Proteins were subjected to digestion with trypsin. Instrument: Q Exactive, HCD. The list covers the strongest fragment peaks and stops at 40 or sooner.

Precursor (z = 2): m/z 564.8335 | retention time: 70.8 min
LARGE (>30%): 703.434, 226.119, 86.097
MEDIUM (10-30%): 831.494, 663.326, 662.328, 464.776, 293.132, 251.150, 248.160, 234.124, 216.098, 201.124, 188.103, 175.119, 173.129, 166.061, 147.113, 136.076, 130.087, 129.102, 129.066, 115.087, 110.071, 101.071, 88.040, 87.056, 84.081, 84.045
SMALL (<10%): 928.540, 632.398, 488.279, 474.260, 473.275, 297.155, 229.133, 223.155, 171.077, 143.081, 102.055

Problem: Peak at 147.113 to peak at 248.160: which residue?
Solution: Gap of 101.047 observed, consistent with residue mass 101.048 for threonine (T).

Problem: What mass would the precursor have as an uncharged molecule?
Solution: Subtract 1.00728 from the m/z and multiply the result by 2: 1127.652 Da.

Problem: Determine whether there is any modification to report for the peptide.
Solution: None.

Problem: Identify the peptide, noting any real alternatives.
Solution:
* LSPQAVTAITK [confident, 99%]

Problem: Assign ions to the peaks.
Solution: 86.097 Imm-L/I, 703.434 y7, 464.776 y9^2, 147.113 y1, 248.160 y2, 84.081 Imm-K-NH3, 101.071 Imm-Q, 173.129 a2, 129.102 y1-H2O, 84.045 Imm-Q-NH3, 201.124 b2, 130.087 y1-NH3, 831.494 y8, 928.540 y9, 297.155 PQA internal, 632.398 y6